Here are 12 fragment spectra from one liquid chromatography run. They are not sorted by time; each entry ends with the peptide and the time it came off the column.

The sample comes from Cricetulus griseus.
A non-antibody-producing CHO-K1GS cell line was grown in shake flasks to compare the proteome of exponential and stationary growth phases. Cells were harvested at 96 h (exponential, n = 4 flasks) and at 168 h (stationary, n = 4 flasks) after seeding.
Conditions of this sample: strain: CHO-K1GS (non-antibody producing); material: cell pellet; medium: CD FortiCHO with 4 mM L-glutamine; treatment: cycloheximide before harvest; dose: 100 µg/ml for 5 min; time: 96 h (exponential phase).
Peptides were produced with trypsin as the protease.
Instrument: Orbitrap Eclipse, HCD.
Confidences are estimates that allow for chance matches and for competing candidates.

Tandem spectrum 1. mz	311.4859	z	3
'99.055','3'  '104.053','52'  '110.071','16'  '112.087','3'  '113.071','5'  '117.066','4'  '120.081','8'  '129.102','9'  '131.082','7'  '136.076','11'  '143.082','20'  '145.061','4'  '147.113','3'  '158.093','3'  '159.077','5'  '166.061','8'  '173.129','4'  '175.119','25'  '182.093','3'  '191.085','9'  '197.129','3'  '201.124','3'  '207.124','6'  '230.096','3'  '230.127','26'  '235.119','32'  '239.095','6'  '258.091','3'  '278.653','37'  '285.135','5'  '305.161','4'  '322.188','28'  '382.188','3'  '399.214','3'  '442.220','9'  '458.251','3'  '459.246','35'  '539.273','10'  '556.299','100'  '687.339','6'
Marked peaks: imm M at 104.053; imm H at 110.071; imm R-NH3 at 112.087; internal GS-CO at 117.066; imm F at 120.081; a2 at 131.082; internal GS at 145.061; y1-NH3 at 158.093; b2 at 159.077; y1 at 175.119; internal PH-CO at 207.124; y3++ at 230.127; internal PH at 235.119; y4++ at 278.653; internal HF at 285.135; y2-NH3 at 305.161; y2 at 322.188; internal PHF at 382.188; y3-NH3 at 442.220; y3 at 459.246; y4-NH3 at 539.273; y4 at 556.299; y5 at 687.339
Suggested sequence: TGSMPHFR (0.99)
RT: 24.5 min

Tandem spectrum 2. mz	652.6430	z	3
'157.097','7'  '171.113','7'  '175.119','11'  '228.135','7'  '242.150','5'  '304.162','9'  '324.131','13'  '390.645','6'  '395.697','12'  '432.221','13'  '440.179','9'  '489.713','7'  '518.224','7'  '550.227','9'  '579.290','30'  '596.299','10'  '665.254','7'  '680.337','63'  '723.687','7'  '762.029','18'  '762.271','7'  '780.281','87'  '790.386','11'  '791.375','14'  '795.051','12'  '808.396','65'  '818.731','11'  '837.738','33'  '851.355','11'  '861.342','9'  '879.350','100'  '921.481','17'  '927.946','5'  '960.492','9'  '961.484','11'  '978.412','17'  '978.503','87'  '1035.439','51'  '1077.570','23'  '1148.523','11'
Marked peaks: internal VG at 157.097; internal GL at 171.113; y1 at 175.119; internal LQ at 242.150; y2 at 304.162; b3 at 324.131; b7++ at 390.645; y6-H2O++ at 395.697; y3 at 432.221; b8++ at 440.179; b9++ at 489.713; b10++ at 518.224; b5 at 550.227; y4 at 579.290; b6 at 665.254; y5 at 680.337; b7-H2O at 762.271; b7 at 780.281; y6-H2O at 790.386; y6-NH3 at 791.375; y6 at 808.396; a8 at 851.355; b8-H2O at 861.342; b8 at 879.350; y7 at 921.481; y8-H2O at 960.492; y8-NH3 at 961.484; b9 at 978.412; y8 at 978.503; b10 at 1035.439; y9 at 1077.570; b11 at 1148.523
Suggested sequence: HGEPEDDVVGLQTFQER (0.99)
RT: 58.7 min

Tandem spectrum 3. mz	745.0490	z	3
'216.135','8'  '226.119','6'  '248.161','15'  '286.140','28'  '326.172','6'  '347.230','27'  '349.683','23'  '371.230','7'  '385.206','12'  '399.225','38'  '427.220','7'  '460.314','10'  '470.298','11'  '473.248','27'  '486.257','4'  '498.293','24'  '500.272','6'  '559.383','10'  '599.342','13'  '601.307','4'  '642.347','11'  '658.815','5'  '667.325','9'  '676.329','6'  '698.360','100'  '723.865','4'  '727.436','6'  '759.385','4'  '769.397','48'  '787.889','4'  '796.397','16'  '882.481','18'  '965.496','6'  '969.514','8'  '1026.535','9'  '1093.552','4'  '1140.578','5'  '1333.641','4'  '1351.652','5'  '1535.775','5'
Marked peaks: b2 at 216.135; internal PQ at 226.119; internal PVE at 326.172; y6++ at 349.683; y7++ at 385.206; internal PVET at 427.220; y4 at 473.248; y5 at 601.307; b6 at 642.347; b13-H2O++ at 667.325; b13++ at 676.329; y6 at 698.360; b14-H2O++ at 723.865; b15-H2O++ at 759.385; y7 at 769.397; y15-NH3++ at 787.889; y15++ at 796.397; y8 at 882.481; b9 at 965.496; y9 at 969.514; y10 at 1026.535; b10 at 1093.552; y11 at 1140.578; b13-H2O at 1333.641; b13 at 1351.652; b15 at 1535.775
Suggested sequence: SKPVETPPEQNGSIAPQPNSR (0.99)
RT: 31.0 min

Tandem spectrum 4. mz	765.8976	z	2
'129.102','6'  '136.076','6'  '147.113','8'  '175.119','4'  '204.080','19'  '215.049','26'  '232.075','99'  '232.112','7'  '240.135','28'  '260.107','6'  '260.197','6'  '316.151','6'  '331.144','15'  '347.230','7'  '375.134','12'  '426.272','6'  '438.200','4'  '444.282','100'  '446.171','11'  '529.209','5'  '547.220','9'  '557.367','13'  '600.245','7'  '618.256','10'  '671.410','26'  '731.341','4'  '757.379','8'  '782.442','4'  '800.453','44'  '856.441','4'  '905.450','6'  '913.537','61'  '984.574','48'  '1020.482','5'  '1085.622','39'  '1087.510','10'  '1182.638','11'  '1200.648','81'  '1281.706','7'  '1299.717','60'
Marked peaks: y1-H2O at 129.102; y1 at 147.113; a2 at 204.080; b2 at 232.075; internal C[+57.0215]V-CO at 232.112; internal C[+57.0215]V at 260.107; y2 at 260.197; internal VDT at 316.151; b3 at 331.144; y3 at 347.230; internal C[+57.0215]VD at 375.134; y4-H2O at 426.272; y4 at 444.282; b4 at 446.171; b5-H2O at 529.209; b5 at 547.220; y5 at 557.367; b6-H2O at 600.245; b6 at 618.256; y6 at 671.410; b7 at 731.341; prec-NH3++ at 757.379; y7-H2O at 782.442; y7 at 800.453; y8 at 913.537; y9 at 984.574; y10 at 1085.622; b10 at 1087.510; y11-H2O at 1182.638; y11 at 1200.648; y12-H2O at 1281.706; y12 at 1299.717
Suggested sequence: AC[+57.0215]VDTALENLPSLK (0.99)
RT: 74.4 min

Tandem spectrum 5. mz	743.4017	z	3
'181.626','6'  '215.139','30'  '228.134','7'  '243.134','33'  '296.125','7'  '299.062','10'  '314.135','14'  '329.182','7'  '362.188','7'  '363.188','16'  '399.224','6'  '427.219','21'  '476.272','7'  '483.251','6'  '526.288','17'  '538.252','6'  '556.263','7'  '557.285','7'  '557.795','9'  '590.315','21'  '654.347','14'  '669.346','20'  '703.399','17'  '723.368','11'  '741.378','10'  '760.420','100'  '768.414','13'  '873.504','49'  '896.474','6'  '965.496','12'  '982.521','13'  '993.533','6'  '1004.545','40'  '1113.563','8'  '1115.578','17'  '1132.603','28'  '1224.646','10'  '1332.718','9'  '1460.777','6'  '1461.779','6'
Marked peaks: a2 at 215.139; internal VQ at 228.134; b2 at 243.134; internal EPS-H2O at 296.125; internal EPS at 314.135; internal QSL at 329.182; y3 at 363.188; a4 at 399.224; b4 at 427.219; y4 at 476.272; internal PSEIV at 526.288; b5-H2O at 538.252; b5 at 556.263; y10-H2O++ at 557.795; y5 at 590.315; internal PSEIVQ at 654.347; b6 at 669.346; y6 at 703.399; y7 at 760.420; b7 at 768.414; y8 at 873.504; b8 at 896.474; b9-H2O at 965.496; y18++ at 993.533; y9 at 1004.545; y10-NH3 at 1115.578; y10 at 1132.603; b11 at 1224.646; y12 at 1332.718; y13 at 1460.777; y13 M+1 at 1461.779
Suggested sequence: IEPSEIVQSLQMLGLNLSEK (0.99)
RT: 119.6 min

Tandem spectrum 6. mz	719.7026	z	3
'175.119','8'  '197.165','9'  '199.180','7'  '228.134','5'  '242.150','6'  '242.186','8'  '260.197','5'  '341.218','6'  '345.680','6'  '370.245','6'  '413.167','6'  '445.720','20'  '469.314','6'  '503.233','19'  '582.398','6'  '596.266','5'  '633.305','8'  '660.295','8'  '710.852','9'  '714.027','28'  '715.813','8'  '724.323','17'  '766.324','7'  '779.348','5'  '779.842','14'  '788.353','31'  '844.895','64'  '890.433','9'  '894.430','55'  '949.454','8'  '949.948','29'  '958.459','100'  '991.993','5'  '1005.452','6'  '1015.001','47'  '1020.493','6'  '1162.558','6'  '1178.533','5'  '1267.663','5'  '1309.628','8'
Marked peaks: y1 at 175.119; internal QV at 228.134; internal IQ at 242.150; b2 at 242.186; internal IQV at 341.218; y5++ at 345.680; b3 at 370.245; y7++ at 445.720; b4 at 469.314; y8++ at 503.233; b5 at 582.398; y10++ at 596.266; y11++ at 660.295; prec-NH3+++ at 714.027; y12-NH3++ at 715.813; y12++ at 724.323; y13-H2O++ at 779.348; y13-NH3++ at 779.842; y13++ at 788.353; y14++ at 844.895; y7 at 890.433; y15++ at 894.430; y16-H2O++ at 949.454; y16-NH3++ at 949.948; y16++ at 958.459; b17++ at 991.993; y8 at 1005.452; y17++ at 1015.001; b11 at 1267.663
Suggested sequence: KIQVLQQQADDAEERTER (0.99)
RT: 32.5 min

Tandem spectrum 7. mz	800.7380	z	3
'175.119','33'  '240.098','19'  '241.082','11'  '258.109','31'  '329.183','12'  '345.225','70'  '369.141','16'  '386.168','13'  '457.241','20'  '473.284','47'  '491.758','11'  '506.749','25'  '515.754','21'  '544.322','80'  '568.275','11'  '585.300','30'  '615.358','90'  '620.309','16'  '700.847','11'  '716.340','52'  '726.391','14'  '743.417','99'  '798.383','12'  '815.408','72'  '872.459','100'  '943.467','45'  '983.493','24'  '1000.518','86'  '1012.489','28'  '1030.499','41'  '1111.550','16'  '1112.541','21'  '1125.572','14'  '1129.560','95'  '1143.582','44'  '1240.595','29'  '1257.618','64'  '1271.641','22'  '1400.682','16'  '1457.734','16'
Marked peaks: y1 at 175.119; internal EQ-H2O at 240.098; internal EQ at 258.109; internal QSL at 329.183; y3 at 345.225; internal QEQ at 386.168; b4 at 457.241; y4 at 473.284; y9-H2O++ at 491.758; b9-H2O++ at 506.749; b9++ at 515.754; y5 at 544.322; b5-NH3 at 568.275; b5 at 585.300; y6 at 615.358; y11-H2O++ at 620.309; b12++ at 700.847; b6 at 716.340; y7-NH3 at 726.391; y7 at 743.417; b7-NH3 at 798.383; b7 at 815.408; y8 at 872.459; b8 at 943.467; y9-NH3 at 983.493; y9 at 1000.518; b9-H2O at 1012.489; b9 at 1030.499; y10-H2O at 1111.550; y10-NH3 at 1112.541; b10-H2O at 1125.572; y10 at 1129.560; b10 at 1143.582; y11-NH3 at 1240.595; y11 at 1257.618; b11 at 1271.641; b12 at 1400.682; y13 at 1457.734
Suggested sequence: KEQAQMVQSLQEQEQAAQGLR (0.99)
RT: 53.6 min

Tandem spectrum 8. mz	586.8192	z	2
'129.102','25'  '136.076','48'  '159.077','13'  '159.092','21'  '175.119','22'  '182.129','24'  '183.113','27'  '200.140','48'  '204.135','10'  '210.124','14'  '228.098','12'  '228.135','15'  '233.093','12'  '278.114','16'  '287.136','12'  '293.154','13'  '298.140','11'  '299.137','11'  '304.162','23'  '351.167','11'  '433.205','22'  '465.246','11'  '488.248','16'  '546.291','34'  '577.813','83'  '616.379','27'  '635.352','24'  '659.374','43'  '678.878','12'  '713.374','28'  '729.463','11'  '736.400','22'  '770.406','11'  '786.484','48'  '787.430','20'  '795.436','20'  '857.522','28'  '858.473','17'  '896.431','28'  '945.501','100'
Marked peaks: internal SA at 159.077; y1 at 175.119; a2 at 200.140; b2-H2O at 210.124; b2 at 228.135; y2-NH3 at 287.136; b3-NH3 at 298.140; y2 at 304.162; y3 at 433.205; y4 at 546.291; prec-H2O++ at 577.813; y5 at 659.374; y6-NH3 at 770.406; y6 at 787.430; y7 at 858.473; y8 at 945.501
Suggested sequence: QVSAQLLEER (0.99)
Likely interfering peptide: YNC[+57.0215]TGLNFGK (2+, m/z 587.27): y2 at 204.135; b2 at 278.114; y4 at 465.246; y6 at 635.352; y7 at 736.400; y8 at 896.431
RT: 45.4 min

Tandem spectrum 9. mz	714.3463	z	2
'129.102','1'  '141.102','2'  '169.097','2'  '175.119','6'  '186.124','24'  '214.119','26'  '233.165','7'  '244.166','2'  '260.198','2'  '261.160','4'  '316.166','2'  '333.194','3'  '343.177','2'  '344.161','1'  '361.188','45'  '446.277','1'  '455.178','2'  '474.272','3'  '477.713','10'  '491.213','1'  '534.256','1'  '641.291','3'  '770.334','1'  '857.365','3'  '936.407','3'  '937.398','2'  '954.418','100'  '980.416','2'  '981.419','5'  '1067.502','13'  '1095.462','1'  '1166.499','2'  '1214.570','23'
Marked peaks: y1 at 175.119; a2 at 186.124; b2 at 214.119; internal FI-CO at 233.165; internal FI at 261.160; a3 at 333.194; b3-H2O at 343.177; b3-NH3 at 344.161; b3 at 361.188; a4 at 446.277; b4 at 474.272; y8++ at 477.713; y9++ at 534.256; y5 at 641.291; y6 at 770.334; y7 at 857.365; y8-H2O at 936.407; y8-NH3 at 937.398; y8 at 954.418; y9 at 1067.502; y10 at 1214.570
Suggested sequence: NVFIPSESTYDR (0.99)
RT: 56.9 min

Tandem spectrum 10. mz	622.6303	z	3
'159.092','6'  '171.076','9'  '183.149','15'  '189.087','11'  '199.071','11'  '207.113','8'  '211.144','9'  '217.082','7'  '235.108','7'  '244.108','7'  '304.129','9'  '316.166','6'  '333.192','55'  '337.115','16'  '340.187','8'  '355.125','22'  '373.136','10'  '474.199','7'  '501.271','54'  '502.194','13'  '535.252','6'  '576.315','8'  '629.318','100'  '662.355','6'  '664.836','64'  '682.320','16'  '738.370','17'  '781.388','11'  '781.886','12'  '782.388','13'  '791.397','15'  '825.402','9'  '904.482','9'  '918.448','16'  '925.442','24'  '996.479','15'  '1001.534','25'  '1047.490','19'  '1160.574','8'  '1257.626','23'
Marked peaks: imm W at 159.092; internal PI-CO at 183.149; a2 at 189.087; b2-H2O at 199.071; internal SF-CO at 207.113; internal PI at 211.144; b2 at 217.082; internal SF at 235.108; y2-NH3 at 316.166; y2 at 333.192; internal PIE at 340.187; b4-H2O at 373.136; y4 at 535.252; internal PIEHV at 576.315; y10++ at 629.318; y11++ at 664.836; y5 at 682.320; y12++ at 738.370; y6 at 781.388; y13++ at 781.886; y13++ M+1 at 782.388; y14++ at 825.402; y7 at 918.448; y8 at 1047.490; y9 at 1160.574; y10 at 1257.626
Suggested sequence: ESSSFAPIEHVFSDWK (0.99)
Likely interfering peptide: GWPLELLC[+57.0215]EK (2+, m/z 622.82): b2 at 244.108; y5 at 662.355; y6 at 791.397; y7 at 904.482; y8 at 1001.534
RT: 86.3 min

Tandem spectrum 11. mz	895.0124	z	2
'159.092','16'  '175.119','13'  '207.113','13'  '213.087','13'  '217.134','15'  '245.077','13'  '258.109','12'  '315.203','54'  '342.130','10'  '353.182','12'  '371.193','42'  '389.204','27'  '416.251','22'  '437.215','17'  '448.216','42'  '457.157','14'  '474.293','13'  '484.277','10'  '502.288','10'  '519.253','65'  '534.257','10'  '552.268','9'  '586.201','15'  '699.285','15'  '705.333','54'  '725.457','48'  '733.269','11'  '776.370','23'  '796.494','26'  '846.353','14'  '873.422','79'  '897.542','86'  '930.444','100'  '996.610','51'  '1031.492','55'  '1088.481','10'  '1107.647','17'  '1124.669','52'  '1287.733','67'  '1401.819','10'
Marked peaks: y3 at 315.203; b4-H2O at 371.193; b4 at 389.204; y4 at 416.251; a5 at 474.293; b5-H2O at 484.277; b5 at 502.288; y7 at 725.457; y8 at 796.494; y9 at 897.542; y10 at 996.610; y11-NH3 at 1107.647; y11 at 1124.669; y12 at 1287.733
Suggested sequence: ISSTLYQVTAPVLTPAK (0.99)
RT: 77.3 min

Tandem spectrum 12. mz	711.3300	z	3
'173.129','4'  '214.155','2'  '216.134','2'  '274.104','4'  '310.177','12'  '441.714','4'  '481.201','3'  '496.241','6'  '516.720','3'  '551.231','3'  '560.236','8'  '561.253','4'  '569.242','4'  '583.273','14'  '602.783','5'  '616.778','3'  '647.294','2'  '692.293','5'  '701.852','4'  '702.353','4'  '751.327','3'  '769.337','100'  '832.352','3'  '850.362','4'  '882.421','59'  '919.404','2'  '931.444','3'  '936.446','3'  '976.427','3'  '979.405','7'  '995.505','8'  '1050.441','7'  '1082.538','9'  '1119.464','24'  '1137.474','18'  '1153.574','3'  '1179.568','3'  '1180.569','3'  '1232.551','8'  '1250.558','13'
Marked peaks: b2 at 216.134; internal GES at 274.104; y2 at 310.177; y8++ at 441.714; b9-H2O++ at 481.201; y4 at 496.241; b10-H2O++ at 516.720; b11-H2O++ at 560.236; b5 at 561.253; b11++ at 569.242; y5 at 583.273; b12-H2O++ at 616.778; b6 at 692.293; y7-H2O at 751.327; y7 at 769.337; b8-H2O at 832.352; b8 at 850.362; y8 at 882.421; b9 at 979.405; y9 at 995.505; b10 at 1050.441; y10 at 1082.538; b11-H2O at 1119.464; b11 at 1137.474; y11 at 1153.574; b12-H2O at 1232.551; b12 at 1250.558
Suggested sequence: SKDTEMGTEASILGESGEYK (0.99)
RT: 52.7 min